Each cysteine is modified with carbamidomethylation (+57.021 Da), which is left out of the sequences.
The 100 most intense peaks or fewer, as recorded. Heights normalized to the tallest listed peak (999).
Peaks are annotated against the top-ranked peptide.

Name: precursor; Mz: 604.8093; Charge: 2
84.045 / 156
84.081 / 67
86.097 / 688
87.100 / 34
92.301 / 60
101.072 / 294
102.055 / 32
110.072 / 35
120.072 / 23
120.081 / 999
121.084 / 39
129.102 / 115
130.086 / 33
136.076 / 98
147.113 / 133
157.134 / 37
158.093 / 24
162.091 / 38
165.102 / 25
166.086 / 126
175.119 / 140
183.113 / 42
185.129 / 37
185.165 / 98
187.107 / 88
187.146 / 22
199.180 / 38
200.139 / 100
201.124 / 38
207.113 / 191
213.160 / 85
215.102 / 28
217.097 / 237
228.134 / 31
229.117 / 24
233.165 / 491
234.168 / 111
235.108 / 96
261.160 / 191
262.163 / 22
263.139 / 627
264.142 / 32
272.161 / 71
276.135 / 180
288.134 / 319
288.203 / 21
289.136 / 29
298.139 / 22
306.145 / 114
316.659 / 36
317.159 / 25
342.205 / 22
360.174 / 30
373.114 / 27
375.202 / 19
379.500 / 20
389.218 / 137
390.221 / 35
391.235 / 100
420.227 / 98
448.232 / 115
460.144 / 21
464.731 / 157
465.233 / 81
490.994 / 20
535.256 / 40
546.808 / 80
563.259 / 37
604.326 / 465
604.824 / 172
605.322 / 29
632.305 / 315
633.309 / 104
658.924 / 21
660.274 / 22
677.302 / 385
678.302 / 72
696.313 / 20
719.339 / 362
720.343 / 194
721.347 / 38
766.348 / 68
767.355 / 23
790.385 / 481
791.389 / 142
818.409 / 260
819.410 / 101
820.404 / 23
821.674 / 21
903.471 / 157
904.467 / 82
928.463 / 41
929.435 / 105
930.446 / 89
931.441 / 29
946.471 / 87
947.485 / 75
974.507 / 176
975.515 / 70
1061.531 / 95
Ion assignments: immonium L/I 86.097, immonium L/I iso1 87.100, immonium F 120.081, immonium F iso1 121.084, int(AL-CO) 157.134, y1-NH3 158.093, y1 175.119, int(AL) 185.129, int(LN-CO) 200.139, a2 207.113, b2-H2O 217.097, int(LN) 228.134, b2 235.108, int(SAL) 272.161, b3-H2O 288.134, y2 288.203, b3-H2O iso1 289.136, b3 306.145, y3 448.232, y4 563.259, y5-NH3 660.274, y5 677.302, y5 iso1 678.302, y6 790.385, y6 iso1 791.389, y7 903.471, y7 iso1 904.467, y8 974.507, y8 iso1 975.515, y9 1061.531
Possible identities: {"FSALLNDCIR": "99%"}
PTMs: only the fixed ones
Calculated monoisotopic mass: 1207.6019 Da
Share of listed intensity explained: 42%
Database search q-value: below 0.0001
Residues whose order the peaks leave open: none

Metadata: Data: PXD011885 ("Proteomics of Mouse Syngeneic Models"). Sampled organism(s): Mus musculus. Digestion enzyme: trypsin. Spectra from Q Exactive, fragmentation method HCD.